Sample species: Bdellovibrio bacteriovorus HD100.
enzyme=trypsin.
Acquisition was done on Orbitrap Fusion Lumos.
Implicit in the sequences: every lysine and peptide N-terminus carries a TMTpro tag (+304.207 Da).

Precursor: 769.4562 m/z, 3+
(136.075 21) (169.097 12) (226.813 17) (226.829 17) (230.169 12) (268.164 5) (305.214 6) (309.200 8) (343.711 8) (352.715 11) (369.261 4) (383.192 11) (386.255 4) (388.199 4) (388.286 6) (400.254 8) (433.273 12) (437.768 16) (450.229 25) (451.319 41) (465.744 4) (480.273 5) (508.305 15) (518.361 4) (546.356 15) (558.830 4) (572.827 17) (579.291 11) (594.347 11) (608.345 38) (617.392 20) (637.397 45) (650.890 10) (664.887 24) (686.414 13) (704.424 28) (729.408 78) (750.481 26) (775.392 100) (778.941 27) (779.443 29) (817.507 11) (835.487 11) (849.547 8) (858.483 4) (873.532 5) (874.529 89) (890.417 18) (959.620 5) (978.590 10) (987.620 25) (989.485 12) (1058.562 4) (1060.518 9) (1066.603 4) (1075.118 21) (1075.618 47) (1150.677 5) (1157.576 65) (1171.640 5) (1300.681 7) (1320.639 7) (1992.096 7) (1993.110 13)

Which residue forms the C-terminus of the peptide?
Lysine, i.e. K.

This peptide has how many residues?
It has 11 residues.

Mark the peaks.
451.319 -> y1, 637.397 -> y2, 750.481 -> y3, 849.547 -> y4, 978.590 -> y5, 369.261 -> b1^2+, 508.305 -> b3^2+, 572.827 -> b4^2+, 608.345 -> b5^2+, 664.887 -> b6^2+, 729.408 -> b7^2+, 778.941 -> b8^2+, 835.487 -> b9^2+, 136.075 -> immonium Y, 305.214 -> whole tag, 779.443 -> b8^2+ M+1

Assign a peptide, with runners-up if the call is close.
KYDEAIEVLWK
Match confidence: almost certain
Probable co-eluting peptide: QIASLGIYPAVDPLDSTSR, charge 3, m/z 769.75; its peaks: 450.229 -> y4, 546.356 -> b2, 617.392 -> b3, 704.424 -> b4, 775.392 -> y7, 817.507 -> b5, 874.529 -> b6, 890.417 -> y8, 989.485 -> y9, 1060.518 -> y10, 1150.677 -> b8, 1157.576 -> y11, 1320.639 -> y12